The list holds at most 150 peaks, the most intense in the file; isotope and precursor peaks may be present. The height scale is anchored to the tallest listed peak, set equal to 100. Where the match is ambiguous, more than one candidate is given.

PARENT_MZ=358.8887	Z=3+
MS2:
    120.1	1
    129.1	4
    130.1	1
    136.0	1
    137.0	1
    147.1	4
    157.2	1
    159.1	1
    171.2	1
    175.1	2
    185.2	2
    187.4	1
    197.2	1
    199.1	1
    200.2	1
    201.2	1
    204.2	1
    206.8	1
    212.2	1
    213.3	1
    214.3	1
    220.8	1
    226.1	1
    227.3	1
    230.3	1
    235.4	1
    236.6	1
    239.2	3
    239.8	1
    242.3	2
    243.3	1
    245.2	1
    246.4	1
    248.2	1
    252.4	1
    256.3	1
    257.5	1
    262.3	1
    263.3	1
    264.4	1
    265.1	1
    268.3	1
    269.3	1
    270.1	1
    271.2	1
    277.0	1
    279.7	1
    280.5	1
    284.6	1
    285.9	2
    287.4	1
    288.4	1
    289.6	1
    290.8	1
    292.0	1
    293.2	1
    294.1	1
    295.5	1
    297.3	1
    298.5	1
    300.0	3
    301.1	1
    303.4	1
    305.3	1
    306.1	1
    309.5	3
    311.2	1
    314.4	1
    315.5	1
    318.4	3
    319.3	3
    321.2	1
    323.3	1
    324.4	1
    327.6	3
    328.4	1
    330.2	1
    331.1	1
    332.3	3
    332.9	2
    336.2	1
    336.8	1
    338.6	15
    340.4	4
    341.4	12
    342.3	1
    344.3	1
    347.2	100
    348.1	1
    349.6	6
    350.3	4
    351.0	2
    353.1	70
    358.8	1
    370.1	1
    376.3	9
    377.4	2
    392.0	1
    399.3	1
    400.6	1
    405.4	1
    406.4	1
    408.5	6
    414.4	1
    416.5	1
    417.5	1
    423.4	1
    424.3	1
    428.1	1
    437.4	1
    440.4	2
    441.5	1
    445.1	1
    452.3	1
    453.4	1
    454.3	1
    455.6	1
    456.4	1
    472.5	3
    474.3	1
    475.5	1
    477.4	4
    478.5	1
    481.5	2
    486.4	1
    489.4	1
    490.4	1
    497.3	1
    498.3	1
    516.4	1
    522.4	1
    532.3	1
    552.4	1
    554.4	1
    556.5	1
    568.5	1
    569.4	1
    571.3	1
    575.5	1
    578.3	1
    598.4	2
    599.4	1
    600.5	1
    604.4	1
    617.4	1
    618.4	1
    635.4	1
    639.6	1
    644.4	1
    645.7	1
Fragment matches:
147.1 → y1
319.3 → y3
376.3 → y4
477.4 → y5
239.2 → y5++
318.4 → y7++
242.3 → b2
300.0 → b6++
350.3 → b7++
129.1 → y1-H2O
341.4 → b7-H2O++ or b3
353.1 → precursor-H2O+++
377.4 → y4 isotope
478.5 → y5 isotope
Best match: LKVVGTTGATK
Certainty: secure
Modified residues: none
Calculated mass: 1073.6445 Da
Error: -0.2 ppm
Bonds covered: 6 of 10
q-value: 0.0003
Residues whose order the peaks leave open: L1-K2, G5-T6, A9-T10

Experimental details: Species in the dataset: Bathymodiolus thermophilus and Bathymodiolus azoricus. Peptides were generated by digestion with trypsin. The fragment scans are low resolution (about ±0.5 m/z).